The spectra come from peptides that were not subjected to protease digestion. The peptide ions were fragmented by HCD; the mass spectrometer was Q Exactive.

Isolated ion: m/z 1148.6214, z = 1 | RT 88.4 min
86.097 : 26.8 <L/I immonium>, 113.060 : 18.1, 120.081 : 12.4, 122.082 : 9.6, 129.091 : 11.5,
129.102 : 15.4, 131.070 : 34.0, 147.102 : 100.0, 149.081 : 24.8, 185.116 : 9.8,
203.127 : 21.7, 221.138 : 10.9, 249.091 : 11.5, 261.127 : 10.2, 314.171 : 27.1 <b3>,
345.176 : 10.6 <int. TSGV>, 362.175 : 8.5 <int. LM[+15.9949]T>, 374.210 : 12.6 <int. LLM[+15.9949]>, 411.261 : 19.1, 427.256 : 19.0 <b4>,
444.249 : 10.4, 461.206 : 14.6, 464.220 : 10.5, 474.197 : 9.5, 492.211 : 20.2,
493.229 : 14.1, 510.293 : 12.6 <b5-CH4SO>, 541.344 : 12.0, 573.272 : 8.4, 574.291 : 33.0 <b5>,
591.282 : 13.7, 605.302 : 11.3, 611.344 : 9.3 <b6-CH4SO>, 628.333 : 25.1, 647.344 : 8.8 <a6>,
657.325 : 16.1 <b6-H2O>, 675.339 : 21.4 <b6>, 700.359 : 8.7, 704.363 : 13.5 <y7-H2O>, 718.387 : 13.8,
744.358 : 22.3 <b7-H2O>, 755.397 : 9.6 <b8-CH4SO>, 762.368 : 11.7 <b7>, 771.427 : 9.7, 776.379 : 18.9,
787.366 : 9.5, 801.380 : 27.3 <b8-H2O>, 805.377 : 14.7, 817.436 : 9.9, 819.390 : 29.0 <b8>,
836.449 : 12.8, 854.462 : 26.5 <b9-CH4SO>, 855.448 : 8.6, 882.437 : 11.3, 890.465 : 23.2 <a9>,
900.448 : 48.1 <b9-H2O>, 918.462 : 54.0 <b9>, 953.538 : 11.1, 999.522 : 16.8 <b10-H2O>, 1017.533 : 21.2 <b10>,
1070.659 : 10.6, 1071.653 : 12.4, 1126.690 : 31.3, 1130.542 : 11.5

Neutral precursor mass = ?
Result 1147.614 Da; calc: (m/z − 1.00728) × 1.

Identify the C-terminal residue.
Leucine or isoleucine, written L/I.

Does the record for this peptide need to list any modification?
Yes. Modification list: oxidation on M5.

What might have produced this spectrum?
AELLM[+15.9949]TSGVVL (0.99)

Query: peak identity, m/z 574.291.
The identity of the m/z 574.291 peak is b5: the first 5 residues (AELLM), charge 1+.

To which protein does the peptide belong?
CCR4-NOT transcription complex subunit 7 (CNOT7, Q9UIV1), residues 137 to 147 (other genes whose proteins hold it: 1).

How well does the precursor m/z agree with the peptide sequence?
Expected m/z 1148.6231; deviation -1.5 ppm.